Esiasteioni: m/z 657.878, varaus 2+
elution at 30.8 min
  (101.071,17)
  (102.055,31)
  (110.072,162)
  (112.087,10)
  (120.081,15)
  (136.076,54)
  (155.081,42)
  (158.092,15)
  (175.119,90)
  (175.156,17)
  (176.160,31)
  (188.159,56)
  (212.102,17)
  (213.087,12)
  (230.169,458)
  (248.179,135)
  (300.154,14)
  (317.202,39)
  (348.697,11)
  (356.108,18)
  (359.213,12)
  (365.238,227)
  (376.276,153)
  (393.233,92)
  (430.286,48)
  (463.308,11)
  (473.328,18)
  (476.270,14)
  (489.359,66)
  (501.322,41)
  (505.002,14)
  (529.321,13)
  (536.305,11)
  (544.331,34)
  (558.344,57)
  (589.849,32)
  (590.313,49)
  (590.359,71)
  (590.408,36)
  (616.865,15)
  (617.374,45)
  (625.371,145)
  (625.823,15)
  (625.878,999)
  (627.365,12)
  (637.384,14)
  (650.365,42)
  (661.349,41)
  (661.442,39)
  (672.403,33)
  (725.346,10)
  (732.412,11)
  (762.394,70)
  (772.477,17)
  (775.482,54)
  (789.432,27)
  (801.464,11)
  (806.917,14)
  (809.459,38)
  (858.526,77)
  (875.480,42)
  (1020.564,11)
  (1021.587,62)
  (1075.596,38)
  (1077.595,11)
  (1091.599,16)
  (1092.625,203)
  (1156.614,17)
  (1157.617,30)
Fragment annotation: 376.276 y1 +K[+229.1629] | 489.359 y2 +L | 590.408 y3 +T | 661.442 y4 +A | 775.482 y5 +N | 393.233 b1 +[+229.1629]-Y | 725.346 b4 +M[+15.9949]NA | 858.526 y6-CH4SO | 476.270 b2-CH4SO | 590.313 b3-CH4SO | 661.349 b4-CH4SO | 762.394 b5-CH4SO | 875.480 b6-CH4SO | 365.238 a1 | 625.878 precursor-CH4SO++ | 136.076 immonium Y | 230.169 tag ion
Peptide call: [+229.1629]-YM[+15.9949]NATLK[+229.1629] (confidence 99%)
Elemental formula: C53[13C]8H101N11[15N]2O16S | Calculated monoisotopic mass: 1313.7419 Da | Backbone bonds with an ion: 6 of 6 | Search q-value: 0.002 | Protein: BAR/IMD domain-containing adapter protein 2-like 1 (BAIAP2L1, Q9UHR4) | Residues: 114-120 | Observed mass: 1313.741 Da | Order taken from the database: none

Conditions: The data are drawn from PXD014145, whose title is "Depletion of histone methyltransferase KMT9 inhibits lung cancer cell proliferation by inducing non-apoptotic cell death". Taxon: Homo sapiens. Digestion of the proteins employed trypsin. Mass spectrometer Q Exactive, fragmentation HCD.